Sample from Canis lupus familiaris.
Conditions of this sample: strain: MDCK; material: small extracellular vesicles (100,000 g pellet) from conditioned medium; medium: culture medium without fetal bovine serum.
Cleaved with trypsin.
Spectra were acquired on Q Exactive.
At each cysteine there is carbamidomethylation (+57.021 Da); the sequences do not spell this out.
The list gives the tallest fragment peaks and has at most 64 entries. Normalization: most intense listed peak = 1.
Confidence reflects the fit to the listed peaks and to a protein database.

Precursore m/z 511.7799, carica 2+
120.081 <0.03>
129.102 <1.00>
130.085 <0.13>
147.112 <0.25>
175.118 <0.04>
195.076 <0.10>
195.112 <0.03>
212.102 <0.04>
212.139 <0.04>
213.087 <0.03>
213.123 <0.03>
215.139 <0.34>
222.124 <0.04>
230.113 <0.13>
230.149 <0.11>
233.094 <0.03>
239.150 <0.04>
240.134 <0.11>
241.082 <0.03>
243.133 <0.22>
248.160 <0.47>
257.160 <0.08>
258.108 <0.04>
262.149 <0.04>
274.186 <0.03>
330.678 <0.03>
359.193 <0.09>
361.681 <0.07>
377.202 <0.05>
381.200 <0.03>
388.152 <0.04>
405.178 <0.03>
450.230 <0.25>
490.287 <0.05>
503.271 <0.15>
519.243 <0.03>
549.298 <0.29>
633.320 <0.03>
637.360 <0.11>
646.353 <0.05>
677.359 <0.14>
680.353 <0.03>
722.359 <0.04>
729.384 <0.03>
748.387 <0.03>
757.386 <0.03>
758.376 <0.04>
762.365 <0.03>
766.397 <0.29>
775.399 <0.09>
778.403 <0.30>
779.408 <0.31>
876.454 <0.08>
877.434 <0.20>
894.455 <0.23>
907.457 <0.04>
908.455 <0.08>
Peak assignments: 147.112 = y1 +K, 248.160 = y2 +T, 377.202 = y3 +E, 490.287 = y4 +L, 637.360 = y5 +F, 766.397 = y6 +E, 894.455 = y7 +Q, 257.160 = b2 +KQ, 646.353 = b5 +EFL, 775.399 = b6 +E, 129.102 = y1-H2O, 130.085 = y1-NH3, 230.149 = y2-H2O, 359.193 = y3-H2O, 748.387 = y6-H2O, 877.434 = y7-NH3, 239.150 = b2-H2O, 240.134 = b2-NH3, 757.386 = b6-H2O, 758.376 = b6-NH3, 503.271 = precursor-NH3(2+), 230.113 = int QE-CO, 258.108 = int QE, 405.178 = int QEF, 519.243 = int EFLE, 120.081 = imm(F)
Candidate peptides: {"KQEFLETK": "99%"}
Mods: none
Calculated monoisotopic mass: 1021.5444 Da
Backbone bonds with an ion: 7 of 7
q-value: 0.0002
Protein match: Charged multivesicular body protein 4B (CHMP4B, A0A8C0QE10)
Position in protein: 39-46
Precursor neutral mass: 1021.545 Da
Residues whose order the peaks leave open: none
Further peaks fit a co-eluting peptide: LETQVSTSR (2+, m/z 510.77): 175.118 = y1, 243.133 = b2, 262.149 = y2, 450.230 = y4, 549.298 = y5, 677.359 = y6, 778.403 = y7